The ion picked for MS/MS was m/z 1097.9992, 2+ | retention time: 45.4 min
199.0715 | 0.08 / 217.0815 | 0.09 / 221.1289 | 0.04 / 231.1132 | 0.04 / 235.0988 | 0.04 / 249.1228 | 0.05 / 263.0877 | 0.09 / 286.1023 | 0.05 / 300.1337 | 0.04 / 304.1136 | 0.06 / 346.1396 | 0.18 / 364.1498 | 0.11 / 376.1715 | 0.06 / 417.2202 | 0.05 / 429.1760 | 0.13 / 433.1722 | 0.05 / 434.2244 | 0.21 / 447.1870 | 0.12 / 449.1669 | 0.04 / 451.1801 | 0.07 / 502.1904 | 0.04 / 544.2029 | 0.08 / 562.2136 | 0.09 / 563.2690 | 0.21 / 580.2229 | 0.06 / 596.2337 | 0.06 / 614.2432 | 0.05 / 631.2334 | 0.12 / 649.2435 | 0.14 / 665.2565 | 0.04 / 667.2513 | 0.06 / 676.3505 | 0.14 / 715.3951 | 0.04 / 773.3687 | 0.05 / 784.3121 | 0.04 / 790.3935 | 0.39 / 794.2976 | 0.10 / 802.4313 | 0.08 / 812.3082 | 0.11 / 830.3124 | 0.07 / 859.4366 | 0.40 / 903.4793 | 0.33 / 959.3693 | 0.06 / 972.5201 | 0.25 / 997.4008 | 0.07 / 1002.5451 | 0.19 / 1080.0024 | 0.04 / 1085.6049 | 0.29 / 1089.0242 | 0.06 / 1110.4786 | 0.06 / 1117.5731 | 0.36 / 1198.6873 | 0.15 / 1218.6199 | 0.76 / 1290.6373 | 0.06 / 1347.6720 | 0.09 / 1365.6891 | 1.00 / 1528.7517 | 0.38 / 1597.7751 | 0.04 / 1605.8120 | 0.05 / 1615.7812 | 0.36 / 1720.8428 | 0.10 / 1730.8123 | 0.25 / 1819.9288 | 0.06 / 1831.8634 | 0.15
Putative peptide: ESFTDSYFTDVINLEASEK (high, 90%)
PTMs: none | Monoisotopic mass: 2193.9954 Da | Matched intensity: 70% | Neutral mass: 2193.984 Da | Order not fixed by the main ion series: E1-S2, A16-K19
Peak labels: [(434.2244, "y4"), (563.2690, "y5"), (676.3505, "y6"), (790.3935, "y7"), (903.4793, "y8"), (1002.5451, "y9"), (1117.5731, "y10"), (1218.6199, "y11"), (1365.6891, "y12"), (1528.7517, "y13"), (1615.7812, "y14"), (1730.8123, "y15"), (1831.8634, "y16"), (217.0815, "b2"), (364.1498, "b3"), (580.2229, "b5"), (667.2513, "b6"), (830.3124, "b7"), (773.3687, "y7-NH3"), (1347.6720, "y12-H2O"), (1597.7751, "y14-H2O"), (199.0715, "b2-H2O"), (346.1396, "b3-H2O"), (447.1870, "b4-H2O"), (562.2136, "b5-H2O"), (649.2435, "b6-H2O"), (812.3082, "b7-H2O"), (959.3693, "b8-H2O"), (221.1289, "internal FT-CO"), (231.1132, "internal FT-H2O"), (249.1228, "internal FT"), (286.1023, "internal TDS-H2O"), (304.1136, "internal TDS"), (451.1801, "internal SFTD")]
Probably co-isolated: MMIVDDEYIIIGSANINQR [z=2] - b2 263.0877, b3 376.1715, y3 417.2202, y8 859.4366, y9 972.5201, b8 997.4008, y10 1085.6049, b9 1110.4786, y11 1198.6873, y14 1605.8120, y15 1720.8428

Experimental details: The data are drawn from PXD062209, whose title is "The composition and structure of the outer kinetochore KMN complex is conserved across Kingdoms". Taxon: Arabidopsis thaliana. The sample: material: cell suspension culture; extract: GSrhino affinity purification, on-bead digest. Proteolysis was carried out with trypsin. The instrument in this experiment was Q Exactive.